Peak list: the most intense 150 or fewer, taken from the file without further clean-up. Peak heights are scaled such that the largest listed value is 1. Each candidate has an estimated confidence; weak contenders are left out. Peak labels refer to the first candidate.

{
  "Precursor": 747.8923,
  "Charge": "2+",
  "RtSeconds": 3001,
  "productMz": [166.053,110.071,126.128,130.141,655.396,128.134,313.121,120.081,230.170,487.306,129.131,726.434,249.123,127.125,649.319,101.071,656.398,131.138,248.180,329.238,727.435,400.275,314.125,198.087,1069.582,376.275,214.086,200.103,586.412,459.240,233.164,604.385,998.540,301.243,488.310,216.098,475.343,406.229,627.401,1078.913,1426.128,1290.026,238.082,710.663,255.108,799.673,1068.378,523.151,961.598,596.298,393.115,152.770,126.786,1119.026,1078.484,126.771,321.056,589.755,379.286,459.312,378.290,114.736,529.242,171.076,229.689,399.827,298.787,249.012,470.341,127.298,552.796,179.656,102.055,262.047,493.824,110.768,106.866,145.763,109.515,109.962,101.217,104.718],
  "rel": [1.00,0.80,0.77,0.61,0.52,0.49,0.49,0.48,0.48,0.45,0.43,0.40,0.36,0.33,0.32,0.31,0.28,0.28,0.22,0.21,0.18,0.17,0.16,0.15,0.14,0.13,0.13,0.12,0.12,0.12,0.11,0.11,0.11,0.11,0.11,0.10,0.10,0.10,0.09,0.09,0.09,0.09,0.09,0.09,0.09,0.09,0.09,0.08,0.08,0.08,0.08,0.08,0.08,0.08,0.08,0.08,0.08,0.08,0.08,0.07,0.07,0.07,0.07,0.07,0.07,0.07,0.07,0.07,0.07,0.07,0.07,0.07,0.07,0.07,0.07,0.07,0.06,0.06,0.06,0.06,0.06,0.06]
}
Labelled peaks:
166.053,y1
313.121,y2
329.238,b1
400.275,b2
487.306,b3
655.396,b5
726.434,b6
998.540,b9
1069.582,b10
102.055,y1-64
249.123,y2-64
1078.484,y11-17
301.243,a1
459.312,a3
627.401,a5
198.087,internal SGA-18
216.098,internal SGA
101.071,immonium Q
120.081,immonium F
230.170,whole tag
126.128,reporter ion
127.125,reporter ion
128.134,reporter ion
129.131,reporter ion
130.141,reporter ion
131.138,reporter ion
314.125,y2+i
488.310,b3+i
656.398,b5+i
727.435,b6+i
Peptide call: (+229.16)-VASPAAQSGAIFM(+15.99)
Confidence: very high
PTMs: a TMT 6/10/11-plex tag on the N-terminus and oxidation on M13
Error: -3.4 ppm
Explained intensity: 64%
Bonds covered: 9 of 12
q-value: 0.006
Source protein: Copper chaperone PCu(A)C (D1114_16400, A0AAX1UHT2)
Species: Cereibacter sphaeroides
Precursor neutral mass: 1493.770 Da
Specificity: one end was not made by the enzyme

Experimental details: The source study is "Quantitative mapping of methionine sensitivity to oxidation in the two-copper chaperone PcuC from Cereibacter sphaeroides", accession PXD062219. Origin (species): Cereibacter sphaeroides. The sample: material: purified recombinant protein (PcuC). Protease for the digest: trypsin. Instrument used: Q Exactive.